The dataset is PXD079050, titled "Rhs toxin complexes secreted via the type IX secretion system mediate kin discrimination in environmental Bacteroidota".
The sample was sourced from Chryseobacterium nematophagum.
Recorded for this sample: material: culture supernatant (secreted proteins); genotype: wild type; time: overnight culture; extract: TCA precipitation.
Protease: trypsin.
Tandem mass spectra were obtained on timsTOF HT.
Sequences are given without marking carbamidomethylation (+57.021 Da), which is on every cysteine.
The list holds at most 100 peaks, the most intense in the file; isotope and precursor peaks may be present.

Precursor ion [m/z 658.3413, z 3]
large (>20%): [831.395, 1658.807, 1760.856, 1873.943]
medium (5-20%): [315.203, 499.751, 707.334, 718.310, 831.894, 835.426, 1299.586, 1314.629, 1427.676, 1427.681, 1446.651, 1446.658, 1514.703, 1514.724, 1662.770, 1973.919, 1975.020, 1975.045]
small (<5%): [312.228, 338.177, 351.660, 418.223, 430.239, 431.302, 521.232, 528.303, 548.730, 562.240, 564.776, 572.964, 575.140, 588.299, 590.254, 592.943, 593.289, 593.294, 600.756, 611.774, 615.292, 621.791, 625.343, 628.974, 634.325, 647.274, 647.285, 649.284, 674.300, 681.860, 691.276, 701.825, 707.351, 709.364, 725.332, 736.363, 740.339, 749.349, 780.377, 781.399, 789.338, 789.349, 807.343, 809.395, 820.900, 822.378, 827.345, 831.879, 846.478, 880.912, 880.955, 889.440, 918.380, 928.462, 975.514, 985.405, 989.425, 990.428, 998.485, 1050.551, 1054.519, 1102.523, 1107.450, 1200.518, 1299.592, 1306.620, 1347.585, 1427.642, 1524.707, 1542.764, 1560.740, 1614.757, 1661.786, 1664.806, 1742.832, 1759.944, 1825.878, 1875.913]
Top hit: VIVFSKGDEYKNYDPAK (very high, 99%)
Modifications: none
Formula: C91H137N21O28
Theoretical neutral mass: 1971.9942 Da
Error: +4.0 ppm
Bond coverage: 13 of 16
Residues the ladder does not order: Y13-D14, P15-K17
Fragment assignments:
* 315.203 = y(3)
* 593.294 = y(5)
* 707.334 = y(6)
* 835.426 = y(7)
* 418.223 = y(7) 2+
* 998.485 = y(8)
* 499.751 = y(8) 2+
* 621.791 = y(10) 2+
* 1299.586 = y(11)
* 1427.681 = y(12)
* 1514.703 = y(13)
* 1661.786 = y(14)
* 831.395 = y(14) 2+
* 1760.856 = y(15)
* 880.912 = y(15) 2+
* 1873.943 = y(16)
* 312.228 = b(3)
* 846.478 = b(8)
* 975.514 = b(9)
* 1658.807 = b(14)
* 749.349 = y(13)-NH3 2+
* 822.378 = y(14)-H2O 2+
* 1742.832 = y(15)-H2O
* 928.462 = y(16)-H2O 2+
* 681.860 = b(12)-H2O 2+
* 820.900 = b(14)-H2O 2+
* 521.232 = internal KNYD
* 831.894 = y(14) 2+ M+1